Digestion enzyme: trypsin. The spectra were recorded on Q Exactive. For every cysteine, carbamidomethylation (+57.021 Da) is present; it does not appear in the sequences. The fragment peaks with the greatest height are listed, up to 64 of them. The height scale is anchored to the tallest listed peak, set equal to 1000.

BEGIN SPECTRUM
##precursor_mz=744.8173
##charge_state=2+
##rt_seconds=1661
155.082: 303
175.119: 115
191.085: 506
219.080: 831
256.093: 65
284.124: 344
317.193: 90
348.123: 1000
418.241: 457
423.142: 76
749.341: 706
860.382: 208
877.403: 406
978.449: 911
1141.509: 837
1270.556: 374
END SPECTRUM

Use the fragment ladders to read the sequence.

With a charge of 2+, the precursor at m/z 744.8173 amounts to 1487.620 Da as a neutral molecule.

Take water plus a proton (19.018) as the start and read the y series from the C-terminus:
y1 175.119: +156.101 = R
y3 317.193: +142.074 = possibly A + A
y4 418.241: +101.048 = T
y ion 749.341: +331.100 = residues left unassigned
y ion 877.403: +128.062 = Q
y ion 978.449: +101.046 = T
y ion 1141.509: +163.060 = Y
y ion 1270.556: +129.047 = E
Interval from the last y ion to the full peptide (MH+): 218.07 = a gap that may be A + M(+15.99), or M + S (this step gives no order)

b ions read from the N-terminal end; the starting point is a proton (1.007):
b2 219.080: +218.073 = a gap that may be A + M(+15.99), or M + S (this step gives no order)
b3 348.123: +129.043 = E

These steps get as far as <218.073>EYTQ<331.100>T<142.074>R, leaving the gaps open.

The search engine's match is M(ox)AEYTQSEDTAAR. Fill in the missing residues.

218.073 Da is M(ox)A, whose residues add up to 218.073.
331.100 Da is SED, whose residues add up to 331.102.
142.074 Da is AA, whose residues add up to 142.074.
Whole peptide: calculated 1487.620 Da, measured 1487.620.

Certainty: 99%
Matched peaks: 348.123 b3 | 978.449 y9 | 1141.509 y10 | 219.080 b2 | 749.341 y7 | 191.085 a2 | 418.241 y4 | 877.403 y8 | 1270.556 y11 | 284.124 b3-64 | 155.082 b2-64 | 860.382 y8-17 | 175.119 y1 | 317.193 y3